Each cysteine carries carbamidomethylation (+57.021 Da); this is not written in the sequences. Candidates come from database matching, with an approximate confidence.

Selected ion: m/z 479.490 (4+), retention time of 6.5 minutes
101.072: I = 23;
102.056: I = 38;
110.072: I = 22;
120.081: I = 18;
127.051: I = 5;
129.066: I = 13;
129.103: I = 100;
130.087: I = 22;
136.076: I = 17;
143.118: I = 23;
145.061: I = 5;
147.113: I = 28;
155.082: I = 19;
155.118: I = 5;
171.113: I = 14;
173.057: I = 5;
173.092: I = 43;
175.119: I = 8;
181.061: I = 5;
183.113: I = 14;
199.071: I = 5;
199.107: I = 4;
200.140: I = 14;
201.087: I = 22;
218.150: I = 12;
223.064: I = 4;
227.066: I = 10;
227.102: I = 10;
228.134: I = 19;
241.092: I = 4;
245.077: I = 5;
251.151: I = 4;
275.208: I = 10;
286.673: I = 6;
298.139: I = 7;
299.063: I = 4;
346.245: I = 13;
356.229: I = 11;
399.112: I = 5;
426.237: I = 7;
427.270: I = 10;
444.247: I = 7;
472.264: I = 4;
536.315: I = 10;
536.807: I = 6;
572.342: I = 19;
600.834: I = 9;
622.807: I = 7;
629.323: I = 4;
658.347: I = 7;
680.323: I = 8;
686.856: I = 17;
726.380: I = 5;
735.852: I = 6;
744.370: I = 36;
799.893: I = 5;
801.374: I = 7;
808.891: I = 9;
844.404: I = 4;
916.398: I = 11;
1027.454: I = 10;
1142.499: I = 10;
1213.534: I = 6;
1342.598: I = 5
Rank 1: GAVAEDGDELRTEPEAKK (99%)
Bonds covered: 12 of 17 | Species: Homo sapiens
Ion assignments: 101.072: a2, 102.056: imm. E, 129.066: b2, 129.103: y1-18, 130.087: y1-17, 147.113: y1, 200.140: a3, 228.134: b3, 275.208: y2, 286.673: y5^2+, 298.139: internal-PEA, 346.245: y3, 426.237: internal-PEAK, 536.315: y9^2+, 572.342: y5, 600.834: y10^2+, 658.347: y11^2+, 686.856: y12^2+, 735.852: y13-17^2+, 744.370: y13^2+, 799.893: y14-18^2+, 808.891: y14^2+, 844.404: y15^2+

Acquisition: Sample origin: Homo sapiens. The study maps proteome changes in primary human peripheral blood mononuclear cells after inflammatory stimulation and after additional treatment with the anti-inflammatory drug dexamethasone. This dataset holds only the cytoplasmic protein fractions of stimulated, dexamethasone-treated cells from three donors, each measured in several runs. Experimental condition: material: peripheral blood mononuclear cells; treatment: inflammatory stimulation plus dexamethasone; extract: cytoplasmic proteins. Digested with trypsin. Ion dissociation was performed by HCD.